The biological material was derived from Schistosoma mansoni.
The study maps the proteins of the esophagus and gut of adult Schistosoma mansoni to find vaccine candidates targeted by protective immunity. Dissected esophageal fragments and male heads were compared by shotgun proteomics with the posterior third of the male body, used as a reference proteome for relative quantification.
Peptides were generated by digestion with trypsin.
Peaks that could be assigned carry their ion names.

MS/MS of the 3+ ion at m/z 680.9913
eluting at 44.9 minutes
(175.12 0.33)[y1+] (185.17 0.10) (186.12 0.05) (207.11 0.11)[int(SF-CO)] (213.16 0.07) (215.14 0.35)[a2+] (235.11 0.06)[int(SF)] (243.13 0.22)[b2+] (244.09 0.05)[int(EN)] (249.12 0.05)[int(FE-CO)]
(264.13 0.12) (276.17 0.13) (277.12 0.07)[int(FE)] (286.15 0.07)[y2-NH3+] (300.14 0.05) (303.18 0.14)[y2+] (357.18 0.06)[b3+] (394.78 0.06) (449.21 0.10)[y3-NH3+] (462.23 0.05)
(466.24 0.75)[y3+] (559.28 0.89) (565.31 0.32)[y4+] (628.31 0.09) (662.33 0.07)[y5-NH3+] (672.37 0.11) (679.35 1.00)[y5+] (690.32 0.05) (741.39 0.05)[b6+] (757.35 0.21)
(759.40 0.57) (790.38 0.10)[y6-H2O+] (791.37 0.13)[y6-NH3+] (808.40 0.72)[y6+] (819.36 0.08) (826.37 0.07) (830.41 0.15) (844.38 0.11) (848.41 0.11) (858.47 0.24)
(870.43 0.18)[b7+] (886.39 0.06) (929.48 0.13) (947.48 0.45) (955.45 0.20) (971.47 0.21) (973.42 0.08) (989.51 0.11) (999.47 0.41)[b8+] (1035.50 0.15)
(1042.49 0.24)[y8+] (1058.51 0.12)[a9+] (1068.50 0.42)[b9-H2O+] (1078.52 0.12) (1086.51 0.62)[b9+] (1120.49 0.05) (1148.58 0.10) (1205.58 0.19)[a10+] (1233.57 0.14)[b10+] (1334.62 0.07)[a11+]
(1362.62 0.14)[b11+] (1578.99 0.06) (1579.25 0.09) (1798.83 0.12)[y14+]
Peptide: LENLRDEESFENVYQR
Conf.: 0.99
Next best: none found
Theoretical neutral mass: 2039.9548 Da | Matched intensity: 59% | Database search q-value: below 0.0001 | Precursor neutral mass: 2039.952 Da | Order taken from the database: L1-E2, L4-D6